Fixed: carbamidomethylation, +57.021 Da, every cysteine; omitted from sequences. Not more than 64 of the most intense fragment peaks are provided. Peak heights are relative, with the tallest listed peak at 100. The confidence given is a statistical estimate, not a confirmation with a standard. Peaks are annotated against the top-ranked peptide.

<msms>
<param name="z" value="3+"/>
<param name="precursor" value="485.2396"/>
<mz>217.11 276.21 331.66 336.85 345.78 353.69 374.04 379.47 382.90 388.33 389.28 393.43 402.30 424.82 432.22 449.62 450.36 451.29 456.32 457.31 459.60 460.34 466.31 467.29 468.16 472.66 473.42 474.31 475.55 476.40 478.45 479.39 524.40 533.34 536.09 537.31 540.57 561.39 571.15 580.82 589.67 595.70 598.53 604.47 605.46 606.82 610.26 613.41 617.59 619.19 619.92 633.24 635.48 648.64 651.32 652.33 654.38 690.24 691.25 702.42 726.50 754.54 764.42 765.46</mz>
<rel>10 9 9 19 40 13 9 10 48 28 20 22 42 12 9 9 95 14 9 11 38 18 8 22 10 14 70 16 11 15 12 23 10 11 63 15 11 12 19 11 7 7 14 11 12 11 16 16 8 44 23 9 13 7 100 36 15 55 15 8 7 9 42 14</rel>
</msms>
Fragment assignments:
276.21,y2 +EK
536.09,y4 +FL
651.32,y5 +D
764.42,y6 +L
382.90,y6++
619.19,y10++
217.11,b2 +SE
561.39,b5 +KES
690.24,b6 +E
345.78,b6++
402.30,b7++ +L
459.60,b8++ +D
589.67,b10++ +FL
654.38,b11++ +E
533.34,b9++ or a5
479.39,precursor-H2O+++
652.33,y5 isotope
691.25,b6 isotope
765.46,y6 isotope
Rank 1: SEKESELDFLEK, firm
Precursor error: -1.0 ppm
Bond coverage: 7 of 11
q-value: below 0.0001
Neutral mass: 1452.697 Da
Residues the ladder does not order: S1-E2, K3-S5, F9-L10

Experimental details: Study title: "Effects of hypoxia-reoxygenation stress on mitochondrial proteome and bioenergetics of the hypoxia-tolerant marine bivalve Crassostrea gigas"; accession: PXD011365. Derived from Magallana gigas. Experimental condition: material: gill mitochondria; extract: phosphoprotein-enriched mitochondrial proteins. The digest was prepared with trypsin. Expect fragment mass errors of up to 0.5 m/z.